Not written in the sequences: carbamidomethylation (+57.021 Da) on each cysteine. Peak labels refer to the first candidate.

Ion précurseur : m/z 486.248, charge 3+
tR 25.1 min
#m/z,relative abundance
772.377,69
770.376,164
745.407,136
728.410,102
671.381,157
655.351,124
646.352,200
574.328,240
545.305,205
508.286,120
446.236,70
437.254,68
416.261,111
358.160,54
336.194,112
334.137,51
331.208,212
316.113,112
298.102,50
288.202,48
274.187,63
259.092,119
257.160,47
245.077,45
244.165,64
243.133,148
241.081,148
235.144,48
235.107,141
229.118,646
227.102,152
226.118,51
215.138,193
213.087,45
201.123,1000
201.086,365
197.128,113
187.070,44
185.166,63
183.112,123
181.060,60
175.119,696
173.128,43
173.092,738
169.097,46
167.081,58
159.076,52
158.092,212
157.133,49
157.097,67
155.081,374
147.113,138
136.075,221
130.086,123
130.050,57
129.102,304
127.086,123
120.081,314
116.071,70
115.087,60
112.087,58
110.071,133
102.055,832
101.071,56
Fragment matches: 201.123 a_2; 102.055 immonium E; 175.119 y_1; 229.118 b_2; 574.328 y_5; 158.092 y_1-NH3; 671.381 y_6; 316.113 int EEG; 336.194 y_6^2; 416.261 y_3; 728.410 y_7; 112.087 immonium R-NH3; 101.071 immonium Q; 358.160 b_3; 298.102 int EEG-H2O; 288.202 y_2
Proposed sequence: VEELEEGPSAQLR
Reliability: 99%
Also possible: n/a
Mods: none; Formula: C61H101N17O24; Calculated mass: 1455.7205 Da; Explained intensity: 41%; Backbone bonds with an ion: 8 of 12; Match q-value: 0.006

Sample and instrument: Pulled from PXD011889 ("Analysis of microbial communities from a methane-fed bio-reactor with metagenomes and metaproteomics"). Sample conditions: organism: bioreactor microbial community (Methylocystis, Pseudoxanthomonas, Meiothermus); treatment: methane with selenate as electron acceptor. The digesting enzyme was trypsin. Instrument = Q Exactive Plus; fragmentation = HCD.